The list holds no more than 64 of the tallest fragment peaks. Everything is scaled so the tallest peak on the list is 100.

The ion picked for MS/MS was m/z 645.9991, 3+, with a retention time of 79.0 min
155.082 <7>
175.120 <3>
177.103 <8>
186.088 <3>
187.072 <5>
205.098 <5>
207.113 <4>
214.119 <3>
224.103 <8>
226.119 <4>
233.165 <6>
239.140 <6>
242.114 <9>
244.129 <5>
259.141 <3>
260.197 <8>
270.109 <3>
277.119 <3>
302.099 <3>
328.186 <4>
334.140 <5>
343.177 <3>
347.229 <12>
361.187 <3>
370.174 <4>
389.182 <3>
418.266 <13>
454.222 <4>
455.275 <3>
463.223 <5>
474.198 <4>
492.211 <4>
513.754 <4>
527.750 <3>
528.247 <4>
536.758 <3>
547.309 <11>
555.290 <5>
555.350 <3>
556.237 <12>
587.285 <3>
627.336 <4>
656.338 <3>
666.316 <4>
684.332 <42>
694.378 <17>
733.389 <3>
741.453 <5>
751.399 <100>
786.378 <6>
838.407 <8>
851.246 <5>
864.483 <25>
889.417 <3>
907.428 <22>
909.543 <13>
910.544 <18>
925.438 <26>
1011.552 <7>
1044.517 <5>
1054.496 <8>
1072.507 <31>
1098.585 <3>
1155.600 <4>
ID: KPGSQGEPGSFLGFEASLK
Probability: 99%
Mods: none; Monoisotopic mass: 1934.9738 Da; Precursor error: +0.9 ppm; Share of listed intensity explained: 80%; Cleavages seen: 12 of 18; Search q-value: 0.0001; Protein: Chlorophyll a-b binding protein, chloroplastic (LhcI-4, Q75VY7); Position in protein: 143-161; Taxon: Chlamydomonas reinhardtii; Observed mass: 1934.975 Da; Order not shown by the fragments: K1-G6, L18-K19
Annotated peaks: 155.082 [internal PG] | 177.103 [internal GF-28] | 186.088 [internal QG] | 187.072 [internal GE] | 205.098 [internal GF] | 224.103 [internal PGS-18] | 242.114 [internal PGS] | 260.197 [y2] | 277.119 [internal FE] | 334.140 [internal GFE] | 347.229 [y3] | 370.174 [internal PGSQ] | 389.182 [internal PGSF] | 418.266 [y4] | 454.222 [b10-18^2] | 463.223 [b10^2] | 527.750 [b11-18^2] | 528.247 [b11-17^2] | 536.758 [b11^2] | 547.309 [y5] | 555.290 [b6] | 556.237 [internal PGSQGE] | 656.338 [a7] | 666.316 [b7-18] | 684.332 [b7] | 694.378 [y6] | 733.389 [y7-18] | 751.399 [y7] | 786.378 [b16-18^2] | 838.407 [b9] | 864.483 [y8] | 907.428 [b10-18] | 925.438 [b10] | 1011.552 [y9] | 1044.517 [a11] | 1054.496 [b11-18] | 1072.507 [b11] | 1098.585 [y10] | 1155.600 [y11]

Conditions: Taxonomy: Chlamydomonas reinhardtii. Mildly lysed cells crosslinked with DMTMM, thylakoids purified and separated by BN-PAGE; LHL4 bands excised, re-crosslinked, in-gel digested; 180 min LC gradient, Orbitrap Exploris 480, stepped HCD, charge 3-8. Digested with trypsin. Instrument: Orbitrap Exploris 480.